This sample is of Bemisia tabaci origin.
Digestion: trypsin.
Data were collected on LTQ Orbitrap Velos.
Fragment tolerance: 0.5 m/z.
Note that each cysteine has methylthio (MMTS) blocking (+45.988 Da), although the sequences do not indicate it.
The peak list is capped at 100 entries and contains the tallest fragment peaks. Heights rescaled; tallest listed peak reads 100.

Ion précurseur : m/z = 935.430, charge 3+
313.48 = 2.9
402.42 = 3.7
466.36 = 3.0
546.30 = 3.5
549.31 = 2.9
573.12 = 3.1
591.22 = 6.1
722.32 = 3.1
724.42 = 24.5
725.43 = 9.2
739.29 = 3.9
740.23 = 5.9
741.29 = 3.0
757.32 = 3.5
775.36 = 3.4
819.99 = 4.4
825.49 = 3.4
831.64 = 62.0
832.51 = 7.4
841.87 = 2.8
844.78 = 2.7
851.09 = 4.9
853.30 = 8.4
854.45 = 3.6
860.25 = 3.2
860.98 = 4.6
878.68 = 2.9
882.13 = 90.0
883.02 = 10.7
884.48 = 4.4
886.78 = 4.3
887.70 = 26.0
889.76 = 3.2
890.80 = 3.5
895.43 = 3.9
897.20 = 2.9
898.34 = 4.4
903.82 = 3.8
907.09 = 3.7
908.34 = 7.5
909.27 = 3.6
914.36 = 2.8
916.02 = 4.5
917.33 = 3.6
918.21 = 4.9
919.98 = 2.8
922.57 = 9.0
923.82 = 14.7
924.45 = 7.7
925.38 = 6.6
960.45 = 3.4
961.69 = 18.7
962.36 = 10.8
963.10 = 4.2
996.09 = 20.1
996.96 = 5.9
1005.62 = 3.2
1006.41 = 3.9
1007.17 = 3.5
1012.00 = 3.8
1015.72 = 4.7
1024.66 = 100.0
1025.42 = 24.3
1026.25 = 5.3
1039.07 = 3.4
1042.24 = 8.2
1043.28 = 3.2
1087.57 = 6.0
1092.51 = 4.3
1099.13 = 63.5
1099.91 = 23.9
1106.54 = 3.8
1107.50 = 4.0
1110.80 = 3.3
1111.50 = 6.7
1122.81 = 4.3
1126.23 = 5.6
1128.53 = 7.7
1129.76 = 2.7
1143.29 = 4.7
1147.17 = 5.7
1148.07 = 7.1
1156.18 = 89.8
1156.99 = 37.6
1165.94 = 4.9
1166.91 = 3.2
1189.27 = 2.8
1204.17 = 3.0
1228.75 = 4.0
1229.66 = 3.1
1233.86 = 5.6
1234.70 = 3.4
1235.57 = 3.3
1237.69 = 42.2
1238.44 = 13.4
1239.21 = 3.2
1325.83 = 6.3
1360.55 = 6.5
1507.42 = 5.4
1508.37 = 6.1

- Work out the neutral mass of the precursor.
  2803.268 Da = 3 × (m/z − 1.00728).

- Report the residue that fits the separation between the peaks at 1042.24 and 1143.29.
  They sit 101.05 apart, and that matches threonine (T) (residue mass 101.05).

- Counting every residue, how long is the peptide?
  The peptide has 25 residues.

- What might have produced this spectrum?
  - GSWYNCGEVTPDITEFAINDLTGKK, 90%

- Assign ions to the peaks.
  546.30 y5
775.36 y7
1106.54 y10
831.64 y15++
882.13 y16++
996.09 y18++
1024.66 y19++
1099.13 y20++
1156.18 y21++
1237.69 y22++
887.70 y23+++
757.32 b6
1042.24 b9
1143.29 b10
923.82 b16++
922.57 y17-H2O++
740.23 b6-NH3
741.29 b6-NH3 iso1
1043.28 b9 iso1

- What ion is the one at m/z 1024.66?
  Peak m/z 1024.66 -> y19++: the last 19 residues (GEVTPDITEFAINDLTGKK), charge 2+.